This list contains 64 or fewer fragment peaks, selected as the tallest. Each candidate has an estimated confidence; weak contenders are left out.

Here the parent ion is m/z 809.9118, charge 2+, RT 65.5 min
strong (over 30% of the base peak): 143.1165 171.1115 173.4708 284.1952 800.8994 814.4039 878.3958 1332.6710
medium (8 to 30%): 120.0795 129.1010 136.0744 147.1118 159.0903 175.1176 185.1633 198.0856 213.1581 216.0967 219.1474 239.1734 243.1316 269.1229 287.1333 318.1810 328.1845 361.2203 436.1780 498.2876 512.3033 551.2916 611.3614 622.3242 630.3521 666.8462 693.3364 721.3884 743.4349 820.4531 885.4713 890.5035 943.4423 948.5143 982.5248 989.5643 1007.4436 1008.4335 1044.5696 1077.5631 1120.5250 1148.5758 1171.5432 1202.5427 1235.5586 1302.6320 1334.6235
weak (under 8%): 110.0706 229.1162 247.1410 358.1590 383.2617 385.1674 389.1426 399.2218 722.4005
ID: QSAPSAEQVVATFQR (prob. 99%)
Monoisotopic mass: 1617.8111 Da
Backbone bonds with an ion: 10 of 14
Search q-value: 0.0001
Measured neutral mass: 1617.809 Da
Residues the ladder does not order: Q1-S2, P4-S5, T12-Q14
Assigned peaks:
ion	m/z
y1	175.1176
y4	551.2916
y5	622.3242
y6	721.3884
y7	820.4531
y8	948.5143
y9	1077.5631
y10	1148.5758
y12	1332.6710
y12++	666.8462
b2	216.0967
b3	287.1333
b2-H2O	198.0856
b3-H2O	269.1229
parent-H2O++	800.8994
internal PSAE	385.1674
imm. F	120.0795
Likely co-fragmented peptide: AVLVDLEPGTM[+15.9949]DSVR, 2+, precursor 809.41. Ions: b2 171.1115, b3 284.1952, b4 383.2617, b5 498.2876, y8 878.3958, y9 1007.4436, y10 1120.5250, y12 1334.6235

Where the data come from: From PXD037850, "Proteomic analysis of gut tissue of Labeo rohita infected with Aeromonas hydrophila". The sample under study is from Labeo rohita. Recorded for this sample: material: intestine tissue; treatment: vehicle (PBS injection); time: 48 hours post infection. Digested with trypsin. Mass spectrometer Orbitrap Fusion, fragmentation HCD.